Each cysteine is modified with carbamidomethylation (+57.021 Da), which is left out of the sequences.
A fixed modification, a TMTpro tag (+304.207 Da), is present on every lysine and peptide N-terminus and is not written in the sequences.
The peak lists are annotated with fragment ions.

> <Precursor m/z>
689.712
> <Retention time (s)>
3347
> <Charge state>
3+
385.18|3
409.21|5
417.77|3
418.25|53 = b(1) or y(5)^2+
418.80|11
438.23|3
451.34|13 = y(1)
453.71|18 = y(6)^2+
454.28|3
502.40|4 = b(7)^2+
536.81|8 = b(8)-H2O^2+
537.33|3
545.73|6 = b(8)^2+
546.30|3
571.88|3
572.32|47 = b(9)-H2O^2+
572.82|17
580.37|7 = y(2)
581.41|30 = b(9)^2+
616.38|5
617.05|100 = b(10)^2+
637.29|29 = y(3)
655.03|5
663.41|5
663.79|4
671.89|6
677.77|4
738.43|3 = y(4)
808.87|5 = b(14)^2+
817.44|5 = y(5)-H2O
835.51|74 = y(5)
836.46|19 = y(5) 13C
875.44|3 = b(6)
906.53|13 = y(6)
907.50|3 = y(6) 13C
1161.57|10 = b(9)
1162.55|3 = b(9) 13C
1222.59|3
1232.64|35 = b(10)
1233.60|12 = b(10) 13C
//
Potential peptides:
1. LGEAAEQSAAPTGEK (0.99)
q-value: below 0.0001 | Protein match: OpcA, an allosteric effector of glucose-6-phosphate dehydrogenase, actinobacterial (KY5_1862, A0A291Q515) | Observed mass: 2066.114 Da | Stretches of unproven order: L1-E6

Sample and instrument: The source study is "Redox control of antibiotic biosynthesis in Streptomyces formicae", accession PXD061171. Organism: Streptomyces formicae. Sample details: material: whole-cell biomass; medium: SFM agar; time: 5 days growth. Digested with trypsin. Spectra were recorded on Orbitrap Eclipse using CID fragmentation. The fragment scans are low resolution (about ±0.5 m/z).